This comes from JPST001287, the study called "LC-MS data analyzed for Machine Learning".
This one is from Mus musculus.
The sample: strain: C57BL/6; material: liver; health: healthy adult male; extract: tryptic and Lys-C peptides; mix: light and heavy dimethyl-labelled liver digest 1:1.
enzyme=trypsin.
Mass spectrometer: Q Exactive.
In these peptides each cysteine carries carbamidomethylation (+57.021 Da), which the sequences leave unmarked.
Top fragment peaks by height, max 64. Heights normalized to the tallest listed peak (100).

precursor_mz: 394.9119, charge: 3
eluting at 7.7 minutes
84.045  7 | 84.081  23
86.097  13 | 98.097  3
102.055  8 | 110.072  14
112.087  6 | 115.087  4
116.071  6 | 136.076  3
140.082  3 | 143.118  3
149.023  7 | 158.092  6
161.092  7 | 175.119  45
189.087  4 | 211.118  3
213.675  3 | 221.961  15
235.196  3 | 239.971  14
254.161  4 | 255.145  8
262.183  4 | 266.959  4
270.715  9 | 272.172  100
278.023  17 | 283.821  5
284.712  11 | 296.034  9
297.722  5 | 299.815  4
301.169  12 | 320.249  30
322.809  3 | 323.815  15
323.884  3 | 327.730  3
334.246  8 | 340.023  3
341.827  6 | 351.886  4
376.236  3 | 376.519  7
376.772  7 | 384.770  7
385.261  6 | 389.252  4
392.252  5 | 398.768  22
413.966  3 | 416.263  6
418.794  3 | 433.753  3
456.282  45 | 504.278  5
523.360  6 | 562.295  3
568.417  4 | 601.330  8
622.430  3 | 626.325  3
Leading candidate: (me2)-KIK(me2)AAVEDPR, probability 80%; or K(me2)IK(me2)AAVEDPR, probability 10%
Observed mass: 1181.714 Da
Fragment assignments, taking the likeliest candidate:
- Imm-E-H2O, 84.045
- Imm-K-NH3, 84.081
- Imm-L/I, 86.097
- Imm-E, 102.055
- Imm-R-NH3, 112.087
- y1-NH3, 158.092
- y1, 175.119
- b3²⁺, 213.675
- y2-H2O, 254.161
- y2-NH3, 255.145
- y2, 272.172
- b5²⁺, 284.712
- b6²⁺, 334.246
- b7²⁺, 398.768
- b8²⁺, 456.282
- b5, 568.417